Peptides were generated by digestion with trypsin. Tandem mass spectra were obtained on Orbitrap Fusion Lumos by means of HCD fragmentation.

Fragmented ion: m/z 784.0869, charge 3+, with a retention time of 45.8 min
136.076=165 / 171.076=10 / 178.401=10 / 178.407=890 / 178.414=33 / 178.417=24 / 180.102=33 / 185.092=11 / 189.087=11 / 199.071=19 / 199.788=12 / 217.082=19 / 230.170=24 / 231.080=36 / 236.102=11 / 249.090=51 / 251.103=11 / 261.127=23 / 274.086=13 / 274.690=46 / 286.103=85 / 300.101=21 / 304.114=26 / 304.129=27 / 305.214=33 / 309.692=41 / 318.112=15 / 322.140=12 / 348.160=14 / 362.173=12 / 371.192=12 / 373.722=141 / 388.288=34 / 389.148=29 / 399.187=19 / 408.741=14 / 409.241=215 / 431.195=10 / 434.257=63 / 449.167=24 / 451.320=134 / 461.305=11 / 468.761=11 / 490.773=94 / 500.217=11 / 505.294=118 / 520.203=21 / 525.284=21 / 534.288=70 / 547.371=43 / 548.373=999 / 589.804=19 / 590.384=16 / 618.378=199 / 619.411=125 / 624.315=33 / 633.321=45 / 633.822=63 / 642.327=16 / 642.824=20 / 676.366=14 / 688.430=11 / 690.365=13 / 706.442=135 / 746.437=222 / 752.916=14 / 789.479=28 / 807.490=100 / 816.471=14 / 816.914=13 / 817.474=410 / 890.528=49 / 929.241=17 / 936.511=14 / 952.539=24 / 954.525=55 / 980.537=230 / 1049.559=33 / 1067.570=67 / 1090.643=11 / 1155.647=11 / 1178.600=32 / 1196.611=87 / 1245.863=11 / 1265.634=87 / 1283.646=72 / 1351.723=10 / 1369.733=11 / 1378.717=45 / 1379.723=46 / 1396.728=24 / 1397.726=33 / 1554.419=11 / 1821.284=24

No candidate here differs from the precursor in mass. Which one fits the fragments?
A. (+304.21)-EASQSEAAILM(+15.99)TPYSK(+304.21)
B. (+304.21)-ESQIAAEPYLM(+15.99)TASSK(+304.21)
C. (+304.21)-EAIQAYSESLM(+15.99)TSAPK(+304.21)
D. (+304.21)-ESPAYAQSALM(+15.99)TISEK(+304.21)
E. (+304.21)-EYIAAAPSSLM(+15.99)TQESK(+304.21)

C
Count of matched b and y ions: 3 for A, 2 for B, 17 for C, 2 for D and 2 for E.

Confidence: secure, 99%
Fragment matches: y2 (548.373); b5 (817.474); b6 (980.537); b4 (746.437); b3 (618.378); Imm-Y (136.076); y4 (706.442); y1 (451.320); y3 (619.411); b2 (505.294); y5 (807.490); b9-18 (1265.634); b8 (1196.611); int. SES-18 (286.103); b9 (1283.646); b7 (1067.570); b1 (434.257); y6 (954.525); int. M(+15.99)T (249.090); y6-64 (890.528); y2^2 (274.690); b10-18 iso1 (1379.723); b10-18 (1378.717); int. M(+15.99)T-18 (231.080); b10 iso1 (1397.726); b7-18 (1049.559); intact tag (305.214); b8-18 (1178.600); y5-18 (789.479); int. AYS-18 (304.129); int. SES (304.114); a6 (952.539); b10 (1396.728); int. LM(+15.99) (261.127); int. SE-18 (199.071); int. SE (217.082); a3 (590.384); y6-18 (936.511); int. SLM(+15.99) (348.160); int. LM(+15.99)T (362.173); int. AYS (322.140); int. TS (189.087); y4-18 (688.430); y6-18^2 (468.761); int. YS (251.103); y8-64 (1090.643); int. TS-18 (171.076)